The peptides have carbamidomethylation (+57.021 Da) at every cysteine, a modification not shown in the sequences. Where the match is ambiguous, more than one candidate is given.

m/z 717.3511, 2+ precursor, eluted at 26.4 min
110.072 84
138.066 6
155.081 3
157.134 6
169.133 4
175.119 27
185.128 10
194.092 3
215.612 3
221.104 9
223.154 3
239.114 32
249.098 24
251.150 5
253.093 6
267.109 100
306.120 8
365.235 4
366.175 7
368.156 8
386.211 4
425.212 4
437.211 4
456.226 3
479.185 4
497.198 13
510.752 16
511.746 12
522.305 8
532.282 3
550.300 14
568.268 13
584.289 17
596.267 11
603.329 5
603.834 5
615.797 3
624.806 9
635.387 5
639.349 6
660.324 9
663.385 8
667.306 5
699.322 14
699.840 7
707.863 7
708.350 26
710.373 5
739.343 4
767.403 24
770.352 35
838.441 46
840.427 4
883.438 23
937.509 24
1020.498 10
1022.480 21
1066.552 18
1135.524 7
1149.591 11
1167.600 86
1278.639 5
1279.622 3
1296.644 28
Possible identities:
1. HETEVAGATISYR | 0.90
PTMs: none | Error: -4.9 ppm | Protein match: Epoxide hydrolase (FRAAL0502, Q0RTC4) | Protein positions: 20-32 | Organism: Frankia alni | Neutral mass: 1432.688 Da
Assignments:
* 110.072 = imm. H
* 175.119 = y1
* 239.114 = a2
* 249.098 = b2-H2O
* 267.109 = b2
* 368.156 = b3
* 425.212 = y3
* 479.185 = b4-H2O
* 497.198 = b4
* 568.268 = a5
* 596.267 = b5
* 639.349 = y5
* 667.306 = b6
* 708.350 = p-H2O++
* 767.403 = y7
* 838.441 = y8
* 937.509 = y9
* 1066.552 = y10
* 1149.591 = y11-H2O
* 1167.600 = y11
* 1278.639 = y12-H2O
* 1279.622 = y12-NH3
* 1296.644 = y12

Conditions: This sample is of Frankia alni ACN14a origin. Sample conditions: strain: ACN14a. Enzymatic digestion was performed using trypsin. Mass spectrometer: Q Exactive.